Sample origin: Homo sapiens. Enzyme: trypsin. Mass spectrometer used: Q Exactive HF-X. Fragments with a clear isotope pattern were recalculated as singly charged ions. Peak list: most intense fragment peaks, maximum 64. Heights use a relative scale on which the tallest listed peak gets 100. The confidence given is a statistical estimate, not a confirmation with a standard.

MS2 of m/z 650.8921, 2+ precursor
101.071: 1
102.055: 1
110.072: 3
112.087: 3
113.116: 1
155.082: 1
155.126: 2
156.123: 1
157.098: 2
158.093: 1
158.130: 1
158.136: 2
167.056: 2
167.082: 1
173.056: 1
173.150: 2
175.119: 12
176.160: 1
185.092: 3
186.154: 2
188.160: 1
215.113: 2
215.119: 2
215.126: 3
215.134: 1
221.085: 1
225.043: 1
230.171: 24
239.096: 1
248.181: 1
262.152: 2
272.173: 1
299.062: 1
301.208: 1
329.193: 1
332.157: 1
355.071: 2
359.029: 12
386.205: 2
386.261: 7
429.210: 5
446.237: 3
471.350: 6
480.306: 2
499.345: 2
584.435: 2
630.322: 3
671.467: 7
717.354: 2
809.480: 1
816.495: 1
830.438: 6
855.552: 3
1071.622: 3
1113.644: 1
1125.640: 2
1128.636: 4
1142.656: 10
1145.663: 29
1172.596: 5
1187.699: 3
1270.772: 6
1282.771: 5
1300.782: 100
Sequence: LK[+229.1629]LSPSPSSR
Match probability: 99%
Competing matches: none
Modifications: a TMT 6/10/11-plex tag on K2; Formula: C54[13C]4H102N15[15N]O17; Monoisotopic mass: 1299.7713 Da; Mass error: -1.3 ppm; Backbone bonds with an ion: 7 of 9; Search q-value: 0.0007
Fragment matches:
1300.782 → prec
230.171 → cleaved tag
175.119 → y(1)
671.467 → b(4)
471.350 → b(2)
830.438 → y(8)
429.210 → y(4)-NH3
630.322 → y(6)
855.552 → b(6)
1187.699 → y(9)
446.237 → y(4)
112.087 → immonium R-NH3
584.435 → b(3)
262.152 → y(2)
717.354 → y(7)
332.157 → y(3)-NH3
158.093 → y(1)-NH3